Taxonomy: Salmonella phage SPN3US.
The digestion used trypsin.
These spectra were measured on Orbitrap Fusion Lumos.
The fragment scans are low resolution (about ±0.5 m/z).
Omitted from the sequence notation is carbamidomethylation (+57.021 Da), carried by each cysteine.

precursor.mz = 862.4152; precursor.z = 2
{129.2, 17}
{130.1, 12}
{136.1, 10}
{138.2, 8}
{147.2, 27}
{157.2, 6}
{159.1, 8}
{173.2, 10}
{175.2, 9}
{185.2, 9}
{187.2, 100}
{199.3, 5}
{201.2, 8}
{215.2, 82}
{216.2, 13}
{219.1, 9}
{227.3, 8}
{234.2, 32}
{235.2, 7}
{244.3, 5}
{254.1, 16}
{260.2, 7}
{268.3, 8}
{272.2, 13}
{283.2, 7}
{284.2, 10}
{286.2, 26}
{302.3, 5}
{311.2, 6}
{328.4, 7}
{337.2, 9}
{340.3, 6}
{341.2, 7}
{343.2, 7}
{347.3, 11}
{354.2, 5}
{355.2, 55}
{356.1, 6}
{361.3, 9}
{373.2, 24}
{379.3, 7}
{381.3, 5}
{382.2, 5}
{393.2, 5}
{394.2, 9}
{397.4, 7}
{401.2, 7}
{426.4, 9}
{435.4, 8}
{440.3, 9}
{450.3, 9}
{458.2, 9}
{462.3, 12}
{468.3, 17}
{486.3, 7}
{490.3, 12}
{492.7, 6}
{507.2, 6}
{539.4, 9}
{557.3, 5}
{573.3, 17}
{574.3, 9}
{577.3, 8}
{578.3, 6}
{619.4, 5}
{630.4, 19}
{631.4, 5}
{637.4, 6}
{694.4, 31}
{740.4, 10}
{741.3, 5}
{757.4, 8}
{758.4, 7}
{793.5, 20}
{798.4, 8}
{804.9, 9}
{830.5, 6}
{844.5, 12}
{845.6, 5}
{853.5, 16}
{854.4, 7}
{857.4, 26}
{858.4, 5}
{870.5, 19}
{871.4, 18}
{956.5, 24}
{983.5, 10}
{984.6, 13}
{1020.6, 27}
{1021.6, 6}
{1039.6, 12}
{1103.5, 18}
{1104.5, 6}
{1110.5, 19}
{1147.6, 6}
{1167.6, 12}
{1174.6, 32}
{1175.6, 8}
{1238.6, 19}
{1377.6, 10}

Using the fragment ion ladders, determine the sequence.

Precursor m/z = 862.4152, charge = 2+, neutral mass = 1722.816 Da.

y-ion series, C-terminus onward, starting at 19.018 (water plus a proton):
y1 147.2: +128.2 = K/Q
y2 260.2: +113.0 = L/I
y3 361.3: +101.1 = T
y4 490.3: +129.0 = E
y5 637.4: +147.1 = perhaps F, or M(+15.99)
y6 694.4: +57.0 = G
y7 857.4: +163.0 = Y
y8 1020.6: +163.2 = Y
y9 1167.6: +147.0 = perhaps F, or M(+15.99)
y10 1238.6: +71.0 = A
Subtract the last y ion from the whole peptide (MH+): 485.2 = an unread stretch

From the N-terminus, the b series, with one proton (1.007) as its origin:
b2 215.2: +214.2 = a gap consistent with D + V, or L/I + T
b3 286.2: +71.0 = A
b4 373.2: +87.0 = S
b5 486.3: +113.1 = L/I
b6 557.3: +71.0 = A

That gives (214.2 Da)ASLA(147.0 Da)YYG(147.1 Da)ETL(K/Q); these steps do not settle the rest. Read L as L or I.

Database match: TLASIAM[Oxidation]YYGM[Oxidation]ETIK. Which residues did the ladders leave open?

- TL: calculated 214.132, observed 214.2
- M[Oxidation]: calculated 147.035, observed 147.0
- M[Oxidation]: calculated 147.035, observed 147.1
The peptide's calculated mass is 1722.821 Da.

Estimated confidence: 99%
Ion assignments: y1 (147.2), y2 (260.2), y3 (361.3), y4 (490.3), y5 (637.4), y6 (694.4), y7 (857.4), y8 (1020.6), y9 (1167.6), y10 (1238.6), b2 (215.2), b3 (286.2), b4 (373.2), b5 (486.3), b6 (557.3), y1-H2O (129.2), y3-H2O (343.2), y5-H2O (619.4), b3-H2O (268.3), b4-H2O (355.2), b5-H2O (468.3), b6-H2O (539.4), a2 (187.2), a5 (458.2), precursor-H2O(2+) (853.5), Imm-Y (136.1), b4-H2O isotope (356.1), y7 isotope (858.4), y8 isotope (1021.6)